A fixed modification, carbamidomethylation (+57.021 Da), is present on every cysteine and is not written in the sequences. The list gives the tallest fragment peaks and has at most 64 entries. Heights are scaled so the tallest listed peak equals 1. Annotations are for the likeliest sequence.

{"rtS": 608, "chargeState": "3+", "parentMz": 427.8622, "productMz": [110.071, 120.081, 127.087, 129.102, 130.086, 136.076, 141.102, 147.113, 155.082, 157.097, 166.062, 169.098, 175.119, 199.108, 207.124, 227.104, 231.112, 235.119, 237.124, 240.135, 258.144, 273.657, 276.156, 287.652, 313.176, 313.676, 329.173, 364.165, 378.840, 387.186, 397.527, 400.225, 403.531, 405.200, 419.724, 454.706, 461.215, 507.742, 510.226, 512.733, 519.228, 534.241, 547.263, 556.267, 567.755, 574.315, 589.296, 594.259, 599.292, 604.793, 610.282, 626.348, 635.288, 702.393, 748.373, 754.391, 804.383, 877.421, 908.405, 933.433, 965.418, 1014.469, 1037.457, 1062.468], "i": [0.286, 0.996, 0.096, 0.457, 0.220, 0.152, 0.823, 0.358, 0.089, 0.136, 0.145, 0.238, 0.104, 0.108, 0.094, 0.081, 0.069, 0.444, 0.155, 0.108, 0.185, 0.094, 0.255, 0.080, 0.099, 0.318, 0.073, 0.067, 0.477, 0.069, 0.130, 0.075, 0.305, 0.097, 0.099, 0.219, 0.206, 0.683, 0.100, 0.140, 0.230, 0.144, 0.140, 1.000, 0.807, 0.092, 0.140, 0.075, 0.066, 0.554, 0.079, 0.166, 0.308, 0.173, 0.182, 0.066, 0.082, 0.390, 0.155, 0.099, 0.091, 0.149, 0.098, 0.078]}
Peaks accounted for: 147.113 = y1 | 908.405 = y7 | 454.706 = y7 2+ | 1037.457 = y8 | 519.228 = y8 2+ | 567.755 = y9 2+ | 378.840 = y9 3+ | 129.102 = y1-H2O | 130.086 = y1-NH3 | 510.226 = y8-H2O 2+ | 120.081 = immonium F
Leading candidate: FPESCRPCTK (confidence 0.90)
Modified residues: only the fixed ones; Formula: C53H84N16O17S2; Calculated monoisotopic mass: 1280.5642 Da; Error: +0.5 ppm; Bonds covered: 4 of 9; Measured neutral mass: 1280.565 Da
Likely co-fragmented peptide: APPHELTEEEK (3+, m/z 427.21): 169.098 = b2 | 276.156 = y2 | 405.200 = y3 | 534.241 = y4 | 635.288 = y5 | 748.373 = y6 | 1014.469 = y8

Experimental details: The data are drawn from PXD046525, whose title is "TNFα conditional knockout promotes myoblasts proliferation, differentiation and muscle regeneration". The sample originates from Mus musculus. Conditions of this sample: material: primary myoblasts; genotype: floxed control (Tnf flox); time: 2 days differentiation; extract: nuclear protein fraction. Proteins were subjected to digestion with trypsin. Precursors were fragmented using HCD; instrument: Orbitrap Exploris 480.